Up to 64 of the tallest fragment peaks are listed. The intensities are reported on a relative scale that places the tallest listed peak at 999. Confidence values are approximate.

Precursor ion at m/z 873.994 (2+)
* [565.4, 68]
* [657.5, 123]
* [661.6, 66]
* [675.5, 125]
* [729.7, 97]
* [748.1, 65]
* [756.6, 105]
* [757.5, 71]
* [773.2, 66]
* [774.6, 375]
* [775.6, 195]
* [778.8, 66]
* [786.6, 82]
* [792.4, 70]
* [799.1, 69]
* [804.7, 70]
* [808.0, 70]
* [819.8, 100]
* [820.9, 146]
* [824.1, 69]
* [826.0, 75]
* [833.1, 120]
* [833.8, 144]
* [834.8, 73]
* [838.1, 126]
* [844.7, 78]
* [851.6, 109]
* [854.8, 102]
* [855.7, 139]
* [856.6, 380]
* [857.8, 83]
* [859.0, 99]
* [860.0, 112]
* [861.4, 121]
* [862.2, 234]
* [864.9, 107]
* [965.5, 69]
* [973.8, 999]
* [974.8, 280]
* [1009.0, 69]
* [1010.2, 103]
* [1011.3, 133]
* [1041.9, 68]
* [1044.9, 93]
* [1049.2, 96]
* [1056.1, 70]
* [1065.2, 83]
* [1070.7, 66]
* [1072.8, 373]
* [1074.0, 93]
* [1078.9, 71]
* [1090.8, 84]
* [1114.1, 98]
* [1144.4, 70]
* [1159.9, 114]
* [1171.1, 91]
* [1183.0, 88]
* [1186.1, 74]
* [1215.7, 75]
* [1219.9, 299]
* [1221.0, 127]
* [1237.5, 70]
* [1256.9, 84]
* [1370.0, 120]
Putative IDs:
1. SLLDVFVPVLVDAGFR [highly likely]
Mods: none; Share of listed intensity explained: 38%; Precursor neutral mass: 1745.973 Da
Explained peaks:
* [565.4, 68] <y5>
* [657.5, 123] <b6-H2O>
* [661.6, 66] <n/a>
* [675.5, 125] <b6>
* [729.7, 97] <n/a>
* [748.1, 65] <n/a>
* [756.6, 105] <b7-H2O>
* [757.5, 71] <n/a>
* [773.2, 66] <n/a>
* [774.6, 375] <b7>
* [775.6, 195] <b7 M+1>
* [778.8, 66] <n/a>
* [786.6, 82] <n/a>
* [792.4, 70] <n/a>
* [799.1, 69] <n/a>
* [804.7, 70] <n/a>
* [808.0, 70] <n/a>
* [819.8, 100] <n/a>
* [820.9, 146] <n/a>
* [824.1, 69] <n/a>
* [826.0, 75] <n/a>
* [833.1, 120] <n/a>
* [833.8, 144] <n/a>
* [834.8, 73] <n/a>
* [838.1, 126] <n/a>
* [844.7, 78] <n/a>
* [851.6, 109] <n/a>
* [854.8, 102] <n/a>
* [855.7, 139] <n/a>
* [856.6, 380] <n/a>
* [857.8, 83] <n/a>
* [859.0, 99] <n/a>
* [860.0, 112] <n/a>
* [861.4, 121] <n/a>
* [862.2, 234] <n/a>
* [864.9, 107] <n/a>
* [965.5, 69] <n/a>
* [973.8, 999] <y9>
* [974.8, 280] <y9 M+1>
* [1009.0, 69] <n/a>
* [1010.2, 103] <n/a>
* [1011.3, 133] <n/a>
* [1041.9, 68] <n/a>
* [1044.9, 93] <n/a>
* [1049.2, 96] <n/a>
* [1056.1, 70] <n/a>
* [1065.2, 83] <n/a>
* [1070.7, 66] <n/a>
* [1072.8, 373] <y10>
* [1074.0, 93] <n/a>
* [1078.9, 71] <n/a>
* [1090.8, 84] <n/a>
* [1114.1, 98] <n/a>
* [1144.4, 70] <n/a>
* [1159.9, 114] <n/a>
* [1171.1, 91] <n/a>
* [1183.0, 88] <b11>
* [1186.1, 74] <n/a>
* [1215.7, 75] <n/a>
* [1219.9, 299] <y11>
* [1221.0, 127] <y11 M+1>
* [1237.5, 70] <n/a>
* [1256.9, 84] <n/a>
* [1370.0, 120] <n/a>

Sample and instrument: Species sampled: Selaginella moellendorffii. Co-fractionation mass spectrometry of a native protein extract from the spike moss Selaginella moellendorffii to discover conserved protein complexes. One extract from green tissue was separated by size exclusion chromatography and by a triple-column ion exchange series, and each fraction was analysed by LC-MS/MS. Proteolysis: trypsin. The peptides were measured on Orbitrap Fusion Lumos. Fragment m/z values are accurate only to about 0.5.